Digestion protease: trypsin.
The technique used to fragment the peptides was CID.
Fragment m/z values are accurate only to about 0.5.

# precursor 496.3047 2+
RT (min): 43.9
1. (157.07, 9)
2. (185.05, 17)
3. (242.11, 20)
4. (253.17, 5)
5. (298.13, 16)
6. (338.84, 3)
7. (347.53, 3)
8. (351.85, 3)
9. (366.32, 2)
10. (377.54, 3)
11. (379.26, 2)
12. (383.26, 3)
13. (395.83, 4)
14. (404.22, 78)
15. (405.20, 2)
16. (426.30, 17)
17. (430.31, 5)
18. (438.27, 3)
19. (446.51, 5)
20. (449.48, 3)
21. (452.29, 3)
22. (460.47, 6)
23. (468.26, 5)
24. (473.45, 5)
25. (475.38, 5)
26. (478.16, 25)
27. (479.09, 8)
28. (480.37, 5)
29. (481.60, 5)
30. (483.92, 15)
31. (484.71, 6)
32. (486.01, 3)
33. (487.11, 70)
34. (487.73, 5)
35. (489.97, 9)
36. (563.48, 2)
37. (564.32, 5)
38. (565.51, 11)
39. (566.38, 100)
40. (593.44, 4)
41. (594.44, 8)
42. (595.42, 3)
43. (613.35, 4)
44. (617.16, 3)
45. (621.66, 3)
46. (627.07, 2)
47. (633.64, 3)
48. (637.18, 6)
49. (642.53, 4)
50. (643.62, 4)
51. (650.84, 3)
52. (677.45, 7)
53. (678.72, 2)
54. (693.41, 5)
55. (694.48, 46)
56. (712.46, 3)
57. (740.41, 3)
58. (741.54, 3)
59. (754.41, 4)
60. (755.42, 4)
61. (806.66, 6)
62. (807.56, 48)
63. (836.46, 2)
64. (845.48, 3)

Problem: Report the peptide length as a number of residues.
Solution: 10 residues.

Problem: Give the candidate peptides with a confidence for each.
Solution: AIIQPGGSIK(+8) [99%]

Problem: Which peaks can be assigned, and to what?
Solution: {"y6+": 566.38, "y8++": 404.22, "parent-H2O++": 487.11, "y8+": 807.56, "y7+": 694.48, "b4+": 426.30, "b2+": 185.05, "b3+": 298.13, "a2+": 157.07}

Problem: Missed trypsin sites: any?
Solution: No site was missed.